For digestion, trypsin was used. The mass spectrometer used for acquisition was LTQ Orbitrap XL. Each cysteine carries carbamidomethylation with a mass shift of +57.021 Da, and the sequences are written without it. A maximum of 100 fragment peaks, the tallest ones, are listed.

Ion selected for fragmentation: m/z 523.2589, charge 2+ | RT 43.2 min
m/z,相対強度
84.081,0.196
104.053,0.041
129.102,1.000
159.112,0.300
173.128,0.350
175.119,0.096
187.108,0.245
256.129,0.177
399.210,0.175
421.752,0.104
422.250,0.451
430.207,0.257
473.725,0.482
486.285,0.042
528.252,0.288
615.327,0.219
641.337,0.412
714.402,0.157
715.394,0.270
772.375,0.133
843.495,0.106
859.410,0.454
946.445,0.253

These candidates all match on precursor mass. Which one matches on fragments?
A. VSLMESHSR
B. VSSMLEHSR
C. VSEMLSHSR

B

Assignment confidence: 0.99
Peaks accounted for: 473.725 = y8++ | 859.410 = y7 | 641.337 = y5 | 159.112 = a2 | 528.252 = y4 | 430.207 = y7++ | 946.445 = y8 | 187.108 = b2 | 256.129 = b3-H2O | 399.210 = y3 | 772.375 = y6 | 175.119 = y1 | 104.053 = immonium M